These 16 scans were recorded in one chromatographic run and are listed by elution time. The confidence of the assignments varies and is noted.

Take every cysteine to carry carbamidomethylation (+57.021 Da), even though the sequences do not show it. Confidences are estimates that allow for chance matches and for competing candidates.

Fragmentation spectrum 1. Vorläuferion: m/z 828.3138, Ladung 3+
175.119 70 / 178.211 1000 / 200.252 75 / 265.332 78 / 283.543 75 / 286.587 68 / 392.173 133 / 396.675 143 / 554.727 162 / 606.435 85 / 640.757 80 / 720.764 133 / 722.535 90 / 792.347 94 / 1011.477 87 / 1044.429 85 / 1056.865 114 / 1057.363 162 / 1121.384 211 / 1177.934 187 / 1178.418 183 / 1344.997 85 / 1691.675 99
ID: KLECNGEN[Ammonia-loss]DCGDNSDERDCGR (20%) or KLECN[Ammonia-loss]GENDCGDNSDERDCGR (20%)
The site of the modification is ambiguous.
What each peak is, taking the likeliest candidate: 1121.384 = y(19)^2 | 1177.934 = y(20)^2 | 554.727 = y(9)^2 | 1057.363 = y(18)^2+i | 396.675 = y(6)^2 | 720.764 = y(12)^2 | 392.173 = y(3) | 1056.865 = y(18)^2 | 792.347 = y(6) | 640.757 = y(11)^2 | 175.119 = y(1)

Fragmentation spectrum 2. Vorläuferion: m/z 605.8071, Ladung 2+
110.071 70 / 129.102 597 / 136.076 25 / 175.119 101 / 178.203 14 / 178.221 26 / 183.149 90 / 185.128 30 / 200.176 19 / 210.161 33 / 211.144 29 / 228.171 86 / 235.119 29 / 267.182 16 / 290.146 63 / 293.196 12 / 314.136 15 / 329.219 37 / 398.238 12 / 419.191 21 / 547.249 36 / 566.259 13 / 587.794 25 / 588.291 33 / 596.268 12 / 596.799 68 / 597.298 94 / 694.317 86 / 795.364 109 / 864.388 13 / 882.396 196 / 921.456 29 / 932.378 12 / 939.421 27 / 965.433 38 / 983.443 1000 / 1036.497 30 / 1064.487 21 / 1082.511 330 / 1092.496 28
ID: KVTSTFQEDR (99%)
Elemental formula: C51H83N15O19
Monoisotopic mass: 1209.5990 Da
What each peak is: 983.443 = y(8) | 1082.511 = y(9) | 882.396 = y(7) | 795.364 = y(6) | 175.119 = y(1) | 597.298 = parent-NH3^2 | 694.317 = y(5) | 228.171 = b(2) | 596.799 = parent-H2O^2 | 290.146 = y(2) | 965.433 = y(8)-H2O | 329.219 = b(3) | 547.249 = y(4) | 210.161 = b(2)-H2O | 1036.497 = b(9) | 211.144 = b(2)-NH3 | 419.191 = y(3) | 200.176 = a(2) | 864.388 = y(7)-H2O | 398.238 = b(4)-H2O

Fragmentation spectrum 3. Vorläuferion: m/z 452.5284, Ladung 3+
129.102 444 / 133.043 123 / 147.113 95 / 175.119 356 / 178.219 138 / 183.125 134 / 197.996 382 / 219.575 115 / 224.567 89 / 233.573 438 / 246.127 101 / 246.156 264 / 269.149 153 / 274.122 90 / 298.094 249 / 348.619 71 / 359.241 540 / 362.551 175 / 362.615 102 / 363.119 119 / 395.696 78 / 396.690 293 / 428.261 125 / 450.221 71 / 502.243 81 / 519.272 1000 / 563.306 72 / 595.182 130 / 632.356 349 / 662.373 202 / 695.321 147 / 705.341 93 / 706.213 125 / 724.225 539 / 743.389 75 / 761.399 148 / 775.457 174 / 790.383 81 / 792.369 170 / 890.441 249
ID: no confident match

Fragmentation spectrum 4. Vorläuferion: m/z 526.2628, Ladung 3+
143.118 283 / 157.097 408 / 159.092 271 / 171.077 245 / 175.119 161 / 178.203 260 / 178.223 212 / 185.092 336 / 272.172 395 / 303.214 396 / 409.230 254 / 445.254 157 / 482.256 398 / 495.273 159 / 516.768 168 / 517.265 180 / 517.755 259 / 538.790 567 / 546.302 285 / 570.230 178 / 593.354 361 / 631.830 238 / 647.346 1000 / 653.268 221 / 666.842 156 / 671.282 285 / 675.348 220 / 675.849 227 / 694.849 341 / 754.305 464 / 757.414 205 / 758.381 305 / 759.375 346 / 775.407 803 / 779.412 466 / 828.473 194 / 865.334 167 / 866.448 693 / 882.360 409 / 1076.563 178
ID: S[Dehydrated]TGSWSTLQTQDRK (35%) or ST[Dehydrated]GSWSTLQTQDRK (30%) or STGS[Dehydrated]WSTLQTQDRK (20%)
The site of the modification is ambiguous.
What each peak is, taking the likeliest candidate: 647.346 = y(5) | 775.407 = y(6) | 538.790 = y(9)^2 | 303.214 = y(2) | 694.849 = y(12)-H2O^2 | 758.381 = y(6)-NH3 | 546.302 = y(4) | 671.282 = b(7)-H2O | 159.092 = imm W | 171.077 = b(2) | 631.830 = y(10)^2 | 675.849 = y(11)^2+i | 675.348 = y(11)^2 | 570.230 = b(6)-H2O | 1076.563 = y(9) | 495.273 = y(8)^2 | 666.842 = y(11)-NH3^2

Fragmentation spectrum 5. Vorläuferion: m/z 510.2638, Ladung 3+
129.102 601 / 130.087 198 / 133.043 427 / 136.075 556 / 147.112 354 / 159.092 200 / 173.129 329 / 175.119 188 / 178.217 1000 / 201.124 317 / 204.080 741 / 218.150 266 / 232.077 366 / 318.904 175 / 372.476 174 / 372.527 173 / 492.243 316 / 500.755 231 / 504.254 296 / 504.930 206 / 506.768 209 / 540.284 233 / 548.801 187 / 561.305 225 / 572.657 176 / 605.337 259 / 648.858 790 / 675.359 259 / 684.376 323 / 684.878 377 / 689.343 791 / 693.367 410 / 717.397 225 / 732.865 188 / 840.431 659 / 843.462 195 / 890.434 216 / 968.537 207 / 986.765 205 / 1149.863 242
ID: CASLQKFGDRAFK as its M+1 isotope (99%)
Elemental formula: C67H106N20O19S
Monoisotopic mass: 1526.7664 Da
What each peak is: 648.858 = y(11)^2 | 204.080 = a(2) | 840.431 = y(7) | 129.102 = y(1)-H2O | 133.043 = a(1) | 693.367 = y(6) | 684.878 = y(12)^2+i | 232.077 = b(2) | 147.112 = y(1) | 173.129 = int. SL-CO | 684.376 = y(12)^2 | 201.124 = int. SL | 504.254 = parent-NH3^3 | 605.337 = y(10)^2 | 675.359 = y(6)-H2O | 540.284 = y(9)-NH3^2 | 968.537 = y(8) | 130.087 = y(1)-NH3 | 548.801 = y(9)^2

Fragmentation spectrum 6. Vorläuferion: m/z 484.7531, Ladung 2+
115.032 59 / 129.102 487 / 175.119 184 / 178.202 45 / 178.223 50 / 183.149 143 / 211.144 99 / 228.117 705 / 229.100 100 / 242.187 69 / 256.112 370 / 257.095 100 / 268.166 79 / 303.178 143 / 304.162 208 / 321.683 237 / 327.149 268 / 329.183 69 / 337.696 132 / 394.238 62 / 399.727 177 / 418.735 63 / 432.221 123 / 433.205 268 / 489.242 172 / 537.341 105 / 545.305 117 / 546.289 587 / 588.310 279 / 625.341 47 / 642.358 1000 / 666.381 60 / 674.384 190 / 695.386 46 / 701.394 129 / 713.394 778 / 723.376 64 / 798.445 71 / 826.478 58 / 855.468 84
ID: unknown

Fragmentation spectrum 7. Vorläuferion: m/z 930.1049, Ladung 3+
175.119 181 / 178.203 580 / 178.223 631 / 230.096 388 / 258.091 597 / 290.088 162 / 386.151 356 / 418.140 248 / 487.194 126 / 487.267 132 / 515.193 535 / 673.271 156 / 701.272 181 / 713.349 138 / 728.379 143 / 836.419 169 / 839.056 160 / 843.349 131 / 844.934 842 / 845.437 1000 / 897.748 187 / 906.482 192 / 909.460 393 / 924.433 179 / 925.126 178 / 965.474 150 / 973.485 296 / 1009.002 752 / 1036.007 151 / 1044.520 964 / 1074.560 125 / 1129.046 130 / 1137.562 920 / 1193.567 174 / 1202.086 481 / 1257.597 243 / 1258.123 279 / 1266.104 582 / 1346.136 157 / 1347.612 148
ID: PCQEWAAQEPHSHRIFTPETNPR (99%)
Elemental formula: C121H178N38O37S
Monoisotopic mass: 2787.2936 Da
Taxon: Macaca mulatta
What each peak is: 845.437 = y(14)^2+i | 1044.520 = y(18)^2 | 1137.562 = y(19)^2 | 844.934 = y(14)^2 | 1009.002 = y(17)^2 | 258.091 = b(2) | 1266.104 = y(21)^2 | 515.193 = b(4) | 1202.086 = y(20)^2 | 909.460 = y(15)^2 | 230.096 = a(2) | 386.151 = b(3) | 973.485 = y(16)^2 | 418.140 = int. CQE | 1257.597 = y(21)-NH3^2 | 175.119 = y(1) | 701.272 = b(5) | 924.433 = parent-NH3^3 | 1193.567 = y(20)-NH3^2 | 836.419 = y(14)-NH3^2 | 1346.136 = y(22)^2 | 1036.007 = y(18)-NH3^2 | 713.349 = y(6) | 487.267 = y(4) | 843.349 = b(7) | 1129.046 = y(19)-NH3^2 | 487.194 = a(4) | 1074.560 = y(9)

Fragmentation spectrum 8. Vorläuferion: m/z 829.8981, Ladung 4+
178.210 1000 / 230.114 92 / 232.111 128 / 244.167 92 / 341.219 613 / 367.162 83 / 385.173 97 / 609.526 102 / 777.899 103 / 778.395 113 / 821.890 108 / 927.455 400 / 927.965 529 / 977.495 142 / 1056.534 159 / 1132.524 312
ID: QTATLTCTGNSNNVGNQGAAWLQQHQGHPPK as its M+1 isotope (55%)
What each peak is: 341.219 = y(3) | 927.965 = y(17)^2+i | 927.455 = y(17)^2 | 1056.534 = y(9) | 778.395 = y(14)^2+i | 777.899 = y(14)^2 | 385.173 = b(4)-NH3 | 230.114 = b(2) | 244.167 = y(2)

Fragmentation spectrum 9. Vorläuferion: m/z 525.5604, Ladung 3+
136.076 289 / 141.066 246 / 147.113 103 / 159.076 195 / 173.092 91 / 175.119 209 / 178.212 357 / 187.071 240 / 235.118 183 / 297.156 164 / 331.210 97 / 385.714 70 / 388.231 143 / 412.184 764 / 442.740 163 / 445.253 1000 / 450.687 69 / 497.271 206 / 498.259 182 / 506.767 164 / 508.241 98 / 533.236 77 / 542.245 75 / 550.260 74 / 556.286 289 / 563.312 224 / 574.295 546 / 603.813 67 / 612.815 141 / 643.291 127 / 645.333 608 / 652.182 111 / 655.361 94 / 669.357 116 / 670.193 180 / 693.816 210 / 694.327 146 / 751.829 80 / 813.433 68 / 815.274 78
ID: ADTGEGDFLAEGGGVR with an aluminium ion in place of three protons (+23.958 Da); the site is not settled (90%)
Taxon: Macaca mulatta
What each peak is: 445.253 = y(5) | 645.333 = y(7) | 574.295 = y(6) | 556.286 = y(6)-H2O | 187.071 = b(2) | 175.119 = y(1) | 159.076 = a(2) | 670.193 = b(7) | 388.231 = y(4) | 652.182 = b(7)-H2O | 331.210 = y(3)

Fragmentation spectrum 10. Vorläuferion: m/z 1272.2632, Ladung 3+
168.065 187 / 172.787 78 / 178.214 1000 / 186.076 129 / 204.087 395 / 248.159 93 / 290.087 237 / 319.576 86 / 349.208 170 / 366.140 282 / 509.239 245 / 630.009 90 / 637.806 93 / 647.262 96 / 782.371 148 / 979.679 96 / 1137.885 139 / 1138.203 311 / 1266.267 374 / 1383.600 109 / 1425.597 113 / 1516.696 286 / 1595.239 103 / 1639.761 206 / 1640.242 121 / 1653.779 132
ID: LSSDGSPTRITYGTQGSSGYSLRLCNTGDSSVCTTK as its M+1 isotope (60%)
What each peak is: 1516.696 = b(29)^2 | 509.239 = y(4) | 349.208 = y(3) | 782.371 = y(7) | 1425.597 = y(13)-NH3 | 1595.239 = b(31)-NH3^2 | 248.159 = y(2)

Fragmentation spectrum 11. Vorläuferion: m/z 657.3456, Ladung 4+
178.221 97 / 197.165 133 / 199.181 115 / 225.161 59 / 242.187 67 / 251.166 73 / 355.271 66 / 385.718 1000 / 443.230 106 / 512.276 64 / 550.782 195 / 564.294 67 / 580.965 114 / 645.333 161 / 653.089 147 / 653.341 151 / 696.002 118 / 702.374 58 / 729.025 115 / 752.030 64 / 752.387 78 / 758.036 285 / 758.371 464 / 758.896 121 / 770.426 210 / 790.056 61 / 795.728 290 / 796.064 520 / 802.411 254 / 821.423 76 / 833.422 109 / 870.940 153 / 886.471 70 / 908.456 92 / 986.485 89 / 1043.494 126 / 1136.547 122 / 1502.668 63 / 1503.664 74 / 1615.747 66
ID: KLISVDTEHSNIYLQN[Deamidated]GPDRIGR (99%)
Elemental formula: C113H184N34O38
Monoisotopic mass: 2625.3511 Da
What each peak is: 385.718 = y(7)^2 | 796.064 = y(21)^3+i | 758.371 = y(20)^3+i | 795.728 = y(21)^3 | 758.036 = y(20)^3 | 802.411 = y(14)^2 | 770.426 = y(7) | 645.333 = y(11)^2 | 870.940 = y(15)^2 | 653.341 = parent-NH3^4+i | 653.089 = parent-NH3^4 | 1043.494 = y(18)^2 | 1136.547 = y(20)^2 | 758.896 = y(13)^2 | 696.002 = y(18)^3 | 729.025 = y(19)^3 | 580.965 = y(15)^3 | 833.422 = y(22)^3 | 443.230 = y(8)^2 | 251.166 = y(4)^2 | 242.187 = b(2) | 355.271 = b(3) | 512.276 = b(9)^2 | 225.161 = b(2)-NH3

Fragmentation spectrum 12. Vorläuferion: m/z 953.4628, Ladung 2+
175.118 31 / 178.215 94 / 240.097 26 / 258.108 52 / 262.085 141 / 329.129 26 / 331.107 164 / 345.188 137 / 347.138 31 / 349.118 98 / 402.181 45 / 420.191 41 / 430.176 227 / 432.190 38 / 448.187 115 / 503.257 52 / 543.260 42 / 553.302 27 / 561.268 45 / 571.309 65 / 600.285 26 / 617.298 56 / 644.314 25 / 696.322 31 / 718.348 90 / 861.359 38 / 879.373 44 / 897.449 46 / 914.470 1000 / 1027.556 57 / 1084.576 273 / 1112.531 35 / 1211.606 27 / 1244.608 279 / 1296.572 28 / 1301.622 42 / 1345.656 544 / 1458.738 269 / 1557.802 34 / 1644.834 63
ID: TCSVITCGIPVTNGTP[Oxidation]GR (75%)
What each peak is: 914.470 = y(9) | 1345.656 = y(13) | 1244.608 = y(12) | 1084.576 = y(11) | 1458.738 = y(14) | 430.176 = b(4)-H2O | 331.107 = b(3)-H2O | 262.085 = b(2) | 345.188 = y(3) | 448.187 = b(4) | 349.118 = b(3) | 718.348 = y(7) | 1644.834 = y(16) | 1027.556 = y(10) | 617.298 = y(6) | 503.257 = y(5) | 897.449 = y(9)-NH3 | 561.268 = b(5) | 879.373 = b(8) | 543.260 = b(5)-H2O | 420.191 = a(4) | 432.190 = int. ITCG | 861.359 = b(8)-H2O | 1557.802 = y(15) | 347.138 = int. CSV | 175.118 = y(1) | 329.129 = int. CSV-H2O | 644.314 = b(6)-H2O

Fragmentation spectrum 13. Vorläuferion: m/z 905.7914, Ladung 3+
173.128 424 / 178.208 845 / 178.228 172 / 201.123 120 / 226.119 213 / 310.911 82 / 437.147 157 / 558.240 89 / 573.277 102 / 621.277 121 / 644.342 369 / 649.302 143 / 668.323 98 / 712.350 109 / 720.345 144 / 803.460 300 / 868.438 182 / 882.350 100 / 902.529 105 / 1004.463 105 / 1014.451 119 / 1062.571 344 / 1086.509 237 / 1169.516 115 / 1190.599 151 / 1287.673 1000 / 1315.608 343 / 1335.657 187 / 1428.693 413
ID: SITCIHGVW[Dioxidation]TQLPQCVATDQLKK (40%)
What each peak is: 1287.673 = y(11) | 173.128 = a(2) | 1428.693 = b(12) | 644.342 = y(11)^2 | 1062.571 = y(9) | 1315.608 = b(11) | 803.460 = y(7) | 1086.509 = b(9) | 226.119 = int. PQ | 868.438 = b(8) | 1190.599 = y(10) | 649.302 = b(11)-H2O^2 | 201.123 = b(2) | 712.350 = b(6) | 902.529 = y(8)

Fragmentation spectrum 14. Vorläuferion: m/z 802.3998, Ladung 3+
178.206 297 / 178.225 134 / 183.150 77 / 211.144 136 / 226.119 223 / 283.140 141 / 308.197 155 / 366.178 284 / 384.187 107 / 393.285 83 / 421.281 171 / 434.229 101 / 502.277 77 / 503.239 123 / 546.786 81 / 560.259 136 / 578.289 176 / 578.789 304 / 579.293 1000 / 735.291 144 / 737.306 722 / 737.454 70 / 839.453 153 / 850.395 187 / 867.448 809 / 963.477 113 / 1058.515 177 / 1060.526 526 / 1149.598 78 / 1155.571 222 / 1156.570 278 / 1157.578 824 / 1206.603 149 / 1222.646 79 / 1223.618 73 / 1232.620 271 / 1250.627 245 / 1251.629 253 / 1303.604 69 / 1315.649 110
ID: DHLHGPPLPQGTPPLLPM[Oxidation]S[Dehydrated]CSR (20%) or DHLHGPPLPQGTPPLLPM[Oxidation]SCS[Dehydrated]R (20%)
The site of the modification is ambiguous.
What each peak is, taking the likeliest candidate: 867.448 = b(8) | 366.178 = b(3) | 1156.570 = y(10)+i | 1232.620 = b(12)-H2O | 1251.629 = b(12)+i | 1250.627 = b(12) | 1155.571 = y(10) | 1058.515 = y(9) | 578.289 = y(10)^2 | 421.281 = int. PPLL | 308.197 = int. PPL | 839.453 = a(8) | 735.291 = y(6) | 283.140 = int. PQG | 560.259 = b(5) | 503.239 = b(4) | 384.187 = int. PQGT | 434.229 = b(8)^2 | 546.786 = b(10)^2 | 1149.598 = b(11)

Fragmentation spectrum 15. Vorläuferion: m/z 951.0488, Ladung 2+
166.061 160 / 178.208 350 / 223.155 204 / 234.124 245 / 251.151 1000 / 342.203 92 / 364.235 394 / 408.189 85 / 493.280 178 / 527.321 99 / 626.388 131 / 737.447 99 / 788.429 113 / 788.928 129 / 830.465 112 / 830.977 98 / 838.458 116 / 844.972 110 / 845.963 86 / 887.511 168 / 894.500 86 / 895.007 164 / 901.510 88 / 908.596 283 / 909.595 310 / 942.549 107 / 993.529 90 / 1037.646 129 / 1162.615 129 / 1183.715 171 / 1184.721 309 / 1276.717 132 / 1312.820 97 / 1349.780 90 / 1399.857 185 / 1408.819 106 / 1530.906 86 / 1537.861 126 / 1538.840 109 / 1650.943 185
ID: KLEMSKFQ[Deamidated]PTLLVLPR (90%)
Elemental formula: C88H149N21O23S
Monoisotopic mass: 1900.0856 Da
What each peak is: 909.595 = y(8)+i | 1184.721 = y(10) | 908.596 = y(8) | 1399.857 = y(12) | 1037.646 = y(9) | 830.465 = y(14)^2 | 942.549 = parent-NH3^2 | 1312.820 = y(11) | 993.529 = b(8) | 1530.906 = y(13)

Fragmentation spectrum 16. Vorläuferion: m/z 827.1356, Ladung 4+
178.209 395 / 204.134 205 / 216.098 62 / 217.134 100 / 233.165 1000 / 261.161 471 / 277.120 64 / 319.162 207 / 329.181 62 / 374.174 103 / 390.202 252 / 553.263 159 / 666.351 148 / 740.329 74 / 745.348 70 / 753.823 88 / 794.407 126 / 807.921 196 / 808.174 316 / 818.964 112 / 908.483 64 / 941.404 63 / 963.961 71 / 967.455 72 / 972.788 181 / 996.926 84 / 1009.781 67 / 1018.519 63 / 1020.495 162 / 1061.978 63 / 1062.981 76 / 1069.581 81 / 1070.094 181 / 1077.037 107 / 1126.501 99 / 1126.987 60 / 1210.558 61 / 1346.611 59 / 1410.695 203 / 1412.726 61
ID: FLEPFEIDDHQQVHCPYDQLQIYAN[Deamidated]GK (90%)
Elemental formula: C149H213N37O47S
Monoisotopic mass: 3304.5135 Da
What each peak is: 233.165 = a(2) | 261.161 = b(2) | 390.202 = b(3) | 319.162 = y(3) | 204.134 = y(2) | 1410.695 = y(12) | 972.788 = b(23)^3 | 553.263 = y(5) | 666.351 = y(6) | 794.407 = y(7) | 374.174 = int. EPF | 277.120 = int. FE | 1018.519 = y(9)-NH3 | 1126.987 = b(18)-H2O^2

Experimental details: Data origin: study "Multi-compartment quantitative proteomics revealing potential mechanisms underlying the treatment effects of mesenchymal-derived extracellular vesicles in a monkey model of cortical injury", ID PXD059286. Sample organism: Macaca mulatta. Sample details: material: depleted plasma; health: cortical injury of primary motor cortex; time: 14 days after injury (before second infusion). Proteins were subjected to digestion with trypsin. The spectra come from Orbitrap Fusion Lumos, and fragmentation was by HCD.